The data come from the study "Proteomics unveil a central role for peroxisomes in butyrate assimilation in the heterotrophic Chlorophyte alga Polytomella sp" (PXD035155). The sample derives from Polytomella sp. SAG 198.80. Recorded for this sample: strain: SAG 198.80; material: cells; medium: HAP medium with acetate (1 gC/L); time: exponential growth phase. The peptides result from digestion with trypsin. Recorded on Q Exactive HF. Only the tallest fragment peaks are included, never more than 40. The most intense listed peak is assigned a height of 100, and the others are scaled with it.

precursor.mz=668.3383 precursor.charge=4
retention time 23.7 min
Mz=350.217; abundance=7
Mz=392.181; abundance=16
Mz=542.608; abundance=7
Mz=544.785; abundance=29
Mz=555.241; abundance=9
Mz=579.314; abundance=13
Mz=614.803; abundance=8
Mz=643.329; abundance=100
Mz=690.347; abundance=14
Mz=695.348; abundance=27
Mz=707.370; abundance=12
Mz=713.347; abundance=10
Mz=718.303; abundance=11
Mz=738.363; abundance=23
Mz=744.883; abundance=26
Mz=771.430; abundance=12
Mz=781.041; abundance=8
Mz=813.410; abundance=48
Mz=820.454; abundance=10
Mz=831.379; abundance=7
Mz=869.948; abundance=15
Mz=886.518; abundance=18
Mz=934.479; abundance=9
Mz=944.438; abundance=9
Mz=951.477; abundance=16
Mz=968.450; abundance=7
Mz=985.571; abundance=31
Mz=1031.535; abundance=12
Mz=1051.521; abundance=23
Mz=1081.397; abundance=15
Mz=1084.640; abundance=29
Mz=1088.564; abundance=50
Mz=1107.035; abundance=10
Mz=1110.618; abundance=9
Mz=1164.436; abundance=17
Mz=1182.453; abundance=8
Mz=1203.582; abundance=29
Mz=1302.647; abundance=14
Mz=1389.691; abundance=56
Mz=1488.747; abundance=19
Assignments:
350.217,internal IHV
542.608,y14 3+
544.785,y9 2+
555.241,internal PEQAE
614.803,y21 4+
643.329,y5
695.348,y12 2+
718.303,internal PEQAEY
744.883,y13 2+
771.430,y6
813.410,y14 2+
869.948,y15 2+
934.479,y7
951.477,y16 2+
1031.535,y8
1051.521,y18 2+
1088.564,y9
1107.035,y19-NH3 2+
1203.582,y10
1302.647,y11
1389.691,y12
1488.747,y13
Best hit: LTPEQAEYIHVSVDGPYKPAHYR
Reliability: 99%
Next best: none
PTMs: none
Formula: C122H180N32O36
Precursor mass error: +0.1 ppm
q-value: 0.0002
Source protein: Adenosylhomocysteinase (PPAR00522_LOCUS1099, A0A7S0UR49)
Residues: 461-483
Stretches of unproven order: L1-T2, P3-Q5, A6-E7, P19-R23
Likely interfering peptide: YVHYC(+57.02)DNETIQGVEFK, 3+, precursor 667.97. Ions: y5 579.314, y6 707.370, y7 820.454, b8 1081.397, b9 1182.453